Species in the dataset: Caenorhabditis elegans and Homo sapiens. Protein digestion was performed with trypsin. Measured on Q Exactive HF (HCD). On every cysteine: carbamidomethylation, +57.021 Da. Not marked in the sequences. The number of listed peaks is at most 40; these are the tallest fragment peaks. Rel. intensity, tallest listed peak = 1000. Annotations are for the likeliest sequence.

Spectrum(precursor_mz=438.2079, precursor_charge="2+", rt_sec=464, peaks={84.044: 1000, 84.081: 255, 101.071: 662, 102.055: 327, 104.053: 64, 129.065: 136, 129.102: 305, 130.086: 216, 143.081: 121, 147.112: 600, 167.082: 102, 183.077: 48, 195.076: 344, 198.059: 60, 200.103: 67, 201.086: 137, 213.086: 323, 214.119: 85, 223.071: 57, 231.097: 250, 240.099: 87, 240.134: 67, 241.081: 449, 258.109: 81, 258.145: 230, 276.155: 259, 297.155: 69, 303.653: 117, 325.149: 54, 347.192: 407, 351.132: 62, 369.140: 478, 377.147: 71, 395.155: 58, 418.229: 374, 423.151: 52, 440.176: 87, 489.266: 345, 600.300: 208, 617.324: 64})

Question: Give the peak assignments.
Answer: {"147.112": "y1+", "276.155": "y2+", "347.192": "y3+", "418.229": "y4+", "489.266": "y5+", "617.324": "y6+", "129.102": "y1-H2O+", "130.086": "y1-NH3+", "258.145": "y2-H2O+", "600.300": "y6-NH3+", "241.081": "b2-H2O+", "369.140": "b3-H2O+", "440.176": "b4-H2O+", "102.055": "a1+", "231.097": "a2+", "143.081": "internal-AA", "183.077": "internal-AE-H2O", "200.103": "internal-QA", "201.086": "internal-AE", "214.119": "internal-AAA", "240.099": "internal-EQ-H2O", "258.109": "internal-EQ", "84.044": "immonium E-H2O", "84.081": "immonium K-NH3", "101.071": "immonium Q"}

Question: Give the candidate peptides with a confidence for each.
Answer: {"EEQAAAEK": "99%"}

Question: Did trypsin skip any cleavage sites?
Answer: It has none.

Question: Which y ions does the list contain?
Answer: y1, y2, y3, y4, y5 and y6.

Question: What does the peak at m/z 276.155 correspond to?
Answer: Identity of m/z 276.155: y2+ - the last 2 residues (EK), charge 1+.

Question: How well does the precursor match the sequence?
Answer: Calc. m/z 438.2089, error -2.3 ppm.